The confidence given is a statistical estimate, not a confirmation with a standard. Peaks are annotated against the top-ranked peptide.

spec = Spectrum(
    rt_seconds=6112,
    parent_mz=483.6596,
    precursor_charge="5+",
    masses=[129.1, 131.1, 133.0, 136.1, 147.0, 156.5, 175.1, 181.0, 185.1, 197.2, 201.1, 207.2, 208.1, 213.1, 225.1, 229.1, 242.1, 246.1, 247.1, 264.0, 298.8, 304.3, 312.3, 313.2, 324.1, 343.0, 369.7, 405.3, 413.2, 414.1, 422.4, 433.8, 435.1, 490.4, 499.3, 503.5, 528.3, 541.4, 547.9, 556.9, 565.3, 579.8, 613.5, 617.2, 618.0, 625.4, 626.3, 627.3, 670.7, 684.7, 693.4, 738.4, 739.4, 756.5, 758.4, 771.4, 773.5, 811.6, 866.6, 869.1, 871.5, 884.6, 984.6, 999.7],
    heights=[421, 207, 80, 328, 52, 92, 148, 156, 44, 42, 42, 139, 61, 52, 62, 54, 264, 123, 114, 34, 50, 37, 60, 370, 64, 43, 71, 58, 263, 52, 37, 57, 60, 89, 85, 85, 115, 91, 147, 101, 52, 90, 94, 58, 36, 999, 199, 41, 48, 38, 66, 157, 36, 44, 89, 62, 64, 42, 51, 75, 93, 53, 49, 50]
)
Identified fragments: 175.1 is y1+, 312.3 is y2+, 156.5 is y2++, 413.2 is y3+, 207.2 is y3++, 528.3 is y4+, 625.4 is y5+, 313.2 is y5++, 738.4 is y6+, 369.7 is y6++, 866.6 is y7+, 433.8 is y7++, 490.4 is y8++, 811.6 is y13++, 541.4 is y13+++, 869.1 is y14++, 579.8 is y14+++, 242.1 is b2+, 405.3 is b3+, 565.3 is b4+, 225.1 is b2-NH3+, 136.1 is imm(Y), 414.1 is y3+ iso1, 626.3 is y5+ iso1, 739.4 is y6+ iso1
Matches:
#1 LQYC(cam)IDLMRELLKLPDTHR | 99%
Mods: carbamidomethylation on C4; Molecular formula: C106H176N30O30S2; Monoisotopic mass: 2413.2610 Da; Error: +0.3 ppm; Share of listed intensity explained: 56%; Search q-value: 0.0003; Observed mass: 2413.262 Da; Order taken from the database: L1-Q2, L7-L11

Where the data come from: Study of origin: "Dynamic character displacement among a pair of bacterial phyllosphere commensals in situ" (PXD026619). Species in the dataset: Rhizobium sp. Leaf68 and Sphingomonas sp. Leaf257. Proteins were proteolysed with trypsin. The measurements used Orbitrap Fusion as the mass spectrometer and HCD for fragmentation. Fragment tolerance: 0.5 m/z.